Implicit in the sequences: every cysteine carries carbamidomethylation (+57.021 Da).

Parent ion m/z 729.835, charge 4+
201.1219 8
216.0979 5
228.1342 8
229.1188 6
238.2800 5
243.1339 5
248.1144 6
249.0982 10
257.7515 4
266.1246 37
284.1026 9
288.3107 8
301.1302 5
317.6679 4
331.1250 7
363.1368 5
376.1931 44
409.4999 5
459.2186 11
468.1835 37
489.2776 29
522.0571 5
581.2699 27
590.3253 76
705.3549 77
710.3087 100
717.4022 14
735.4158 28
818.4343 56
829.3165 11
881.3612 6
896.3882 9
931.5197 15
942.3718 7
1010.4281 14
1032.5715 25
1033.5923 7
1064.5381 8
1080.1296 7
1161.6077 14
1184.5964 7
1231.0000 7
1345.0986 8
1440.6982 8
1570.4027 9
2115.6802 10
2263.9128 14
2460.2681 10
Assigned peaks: 376.19 y(3) +SNR; 489.28 y(4) +L; 590.33 y(5) +T; 705.35 y(6) +D; 818.43 y(7) +I; 931.52 y(8) +I; 1032.57 y(9) +T; 1161.61 y(10) +E; 266.12 b(2) +HQ; 468.18 b(4) +SD; 581.27 b(5) +I; 710.31 b(6) +E; 896.39 b(7) +W; 1010.43 b(8) +N; 248.11 b(2)-H2O; 249.10 b(2)-NH3; 201.12 int. LS; 216.10 int. QS; 229.12 int. DI; 243.13 int. IE; 301.13 int. WN; 331.13 int. QSD
Sequence: HQSDIEWNFSNMEHETIIDTLSNR
Posterior probability: 0.99
Modified residues: none; Matched intensity: 73%; Backbone bonds with an ion: 14 of 23; Protein: Uncharacterized protein (A0A5K4FB47); Location: 173-196; Organism: Schistosoma mansoni; Neutral mass: 2915.311 Da; Order taken from the database: H1-Q2, S3-D4, F9-H14, S22-R24

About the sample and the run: Origin (species): Schistosoma mansoni. Adult worms perfused from mice at 45 days, fixed in RNAlater, microdissected; sonicated, RapiGest denaturation, reduction/alkylation, trypsin digestion; nano-LC-MS/MS DDA on Q Exactive HF, Orbitrap Fusion (CID/HCD) or Q Exactive (geLC). Conditions of this sample: material: esophageal fragment; time: adult, 45 days after mouse infection. Digestion was done with trypsin.